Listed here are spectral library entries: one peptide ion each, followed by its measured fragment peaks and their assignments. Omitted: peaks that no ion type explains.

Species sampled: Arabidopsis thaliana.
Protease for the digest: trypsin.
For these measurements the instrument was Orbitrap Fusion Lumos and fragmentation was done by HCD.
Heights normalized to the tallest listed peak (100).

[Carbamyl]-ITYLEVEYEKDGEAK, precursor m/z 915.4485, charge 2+
147.1123 : 30 <y1>
157.0967 : 39 <b1>
218.1487 : 44 <y2>
240.1337 : 88 <b2-H2O>
258.1444 : 100 <b2>
403.1973 : 97 <b3-H2O>
406.1983 : 23 <int YLE>
421.2074 : 76 <b3>
519.2400 : 33 <y5>
534.2922 : 36 <b4>
647.3322 : 34 <y6>
663.3302 : 20 <b5>
776.3782 : 25 <y7>
837.3989 : 19 <y14++>
939.4413 : 50 <y8>
1068.4832 : 71 <y9>
1167.5499 : 61 <y10>
1296.5934 : 72 <y11>
1409.6715 : 41 <y12>
How sure: probable

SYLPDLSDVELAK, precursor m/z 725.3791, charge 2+
129.1023 : 2 <y1-H2O>
130.0864 : 1 <y1-NH3>
136.0761 : 4 <immonium Y>
147.1130 : 4 <y1>
183.1493 : 2 <int LP-CO>
185.0921 : 6 <int PD-CO>
211.1443 : 1 <int LP>
213.0872 : 18 <int PD>
218.1502 : 6 <y2>
223.1079 : 84 <a2>
229.1184 : 1 <int DL>
251.1029 : 91 <b2>
326.1718 : 10 <int LPD>
331.2346 : 5 <y3>
364.1873 : 8 <b3>
413.2036 : 3 <int PDLS>
431.1779 : 3 <int DLSD>
442.2664 : 1 <y4-H2O>
460.2773 : 8 <y4>
528.2315 : 9 <int PDLSD>
534.7837 : 3 <y10-H2O++>
543.7886 : 59 <y10++>
559.3469 : 9 <y5>
600.3304 : 11 <y11++>
627.3004 : 4 <int PDLSDV>
674.3730 : 7 <y6>
761.4056 : 20 <y7>
874.4899 : 21 <y8>
989.5154 : 23 <y9>
1068.5591 : 3 <y10-H2O>
1086.5671 : 100 <y10>
1199.6510 : 6 <y11>
How sure: confident

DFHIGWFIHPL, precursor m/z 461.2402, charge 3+
120.0808 : 100 <immonium F>
159.0917 : 53 <immonium W>
223.1554 : 14 <int HI-CO>
229.1548 : 63 <y2>
233.1649 : 20 <int FI-CO>
235.1082 : 34 <a2>
251.1504 : 61 <int HI>
261.1590 : 12 <int FI>
285.1344 : 9 <int FH>
313.6870 : 8 <y5++>
366.2134 : 27 <y3>
382.1513 : 13 <b3-H2O>
398.2186 : 61 <int FHI>
400.1623 : 51 <b3>
479.2979 : 22 <y4>
513.2465 : 14 <b4>
570.2666 : 34 <b5>
626.3652 : 25 <y5>
728.3511 : 11 <a6>
756.3466 : 13 <b6>
How sure: confident